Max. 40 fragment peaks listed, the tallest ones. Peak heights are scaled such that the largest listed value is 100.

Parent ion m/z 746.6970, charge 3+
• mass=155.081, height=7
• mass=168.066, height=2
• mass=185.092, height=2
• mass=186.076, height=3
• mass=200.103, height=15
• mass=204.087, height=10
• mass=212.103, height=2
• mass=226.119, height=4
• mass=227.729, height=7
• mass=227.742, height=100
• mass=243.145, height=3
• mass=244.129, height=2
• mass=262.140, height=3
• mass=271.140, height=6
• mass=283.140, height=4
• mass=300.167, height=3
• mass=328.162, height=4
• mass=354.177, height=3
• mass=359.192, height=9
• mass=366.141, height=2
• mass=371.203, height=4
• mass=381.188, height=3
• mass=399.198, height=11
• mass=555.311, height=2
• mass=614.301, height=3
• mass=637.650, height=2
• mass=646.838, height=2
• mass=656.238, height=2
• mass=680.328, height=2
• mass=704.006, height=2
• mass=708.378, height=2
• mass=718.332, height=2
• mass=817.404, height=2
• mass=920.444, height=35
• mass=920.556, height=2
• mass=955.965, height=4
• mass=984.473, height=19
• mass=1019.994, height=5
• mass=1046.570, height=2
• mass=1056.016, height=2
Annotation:
- y2, 262.140
- y3, 359.192
- y8, 718.332
- y9, 817.404
- y21^2, 920.444
- y22^2, 955.965
- y23^2, 984.473
- y24^2, 1019.994
- y24^3, 680.328
- y25^3, 704.006
- b3, 200.103
- b4, 271.140
- b5, 328.162
- b6, 399.198
- y2-H2O, 244.129
- b6-H2O, 381.188
- a4, 243.145
- a5, 300.167
- a6, 371.203
- int GAP, 226.119
Leading candidate: GAAAGAPSSSGAHGVSGVVSGGSAPDK, probability 0.90
Matched intensity: 46% | Backbone bonds with an ion: 9 of 26 | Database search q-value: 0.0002 | Measured neutral mass: 2237.069 Da

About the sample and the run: The proteins were cleaved with trypsin. Method used for fragmentation: HCD.